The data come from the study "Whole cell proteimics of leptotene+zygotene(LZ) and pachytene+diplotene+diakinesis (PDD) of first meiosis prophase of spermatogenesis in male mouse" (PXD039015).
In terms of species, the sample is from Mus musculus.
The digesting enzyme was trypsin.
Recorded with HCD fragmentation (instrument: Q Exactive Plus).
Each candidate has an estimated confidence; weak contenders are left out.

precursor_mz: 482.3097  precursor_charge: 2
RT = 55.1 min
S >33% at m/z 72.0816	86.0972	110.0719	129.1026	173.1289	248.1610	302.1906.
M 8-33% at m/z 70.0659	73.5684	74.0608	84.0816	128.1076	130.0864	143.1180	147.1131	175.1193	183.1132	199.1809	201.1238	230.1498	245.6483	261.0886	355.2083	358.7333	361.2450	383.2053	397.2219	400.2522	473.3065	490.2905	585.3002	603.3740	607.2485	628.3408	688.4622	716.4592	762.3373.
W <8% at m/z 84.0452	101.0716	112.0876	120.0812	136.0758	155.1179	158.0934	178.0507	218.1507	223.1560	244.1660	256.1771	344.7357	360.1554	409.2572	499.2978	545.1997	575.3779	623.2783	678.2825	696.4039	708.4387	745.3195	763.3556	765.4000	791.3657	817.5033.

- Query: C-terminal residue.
  K, lysine.

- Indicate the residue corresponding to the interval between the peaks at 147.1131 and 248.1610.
  The observed gap, 101.0479, agrees with the residue mass of threonine (T), 101.0477.

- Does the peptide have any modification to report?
  No.

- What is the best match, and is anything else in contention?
  RVPHLLTK
How sure: 99%
Alternative assignments: none

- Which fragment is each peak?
  70.0659 → immonium P
72.0816 → immonium V
74.0608 → immonium T
84.0816 → immonium K-NH3
86.0972 → immonium L/I
110.0719 → immonium H
112.0876 → immonium R-NH3
129.1026 → y1-H2O
130.0864 → y1-NH3
147.1131 → y1
230.1498 → y2-H2O
245.6483 → b4++
248.1610 → y2
256.1771 → b2
302.1906 → b5++
358.7333 → b6++
361.2450 → y3
400.2522 → b7-H2O++
409.2572 → b7++
473.3065 → prec-H2O++
490.2905 → b4
575.3779 → a5
603.3740 → b5
688.4622 → a6
708.4387 → y6
716.4592 → b6
817.5033 → b7

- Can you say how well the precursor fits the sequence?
  We calculate m/z 482.3085, so the error is +2.4 ppm.

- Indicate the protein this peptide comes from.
  ATPase family gene 2 protein homolog A (Afg2a, Q3UMC0), residues 539 to 546.

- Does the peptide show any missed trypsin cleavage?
  1 skipped, after R1.

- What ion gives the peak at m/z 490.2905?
  The signal at m/z 490.2905 is annotated b4: the first 4 residues (RVPH), charge 1+.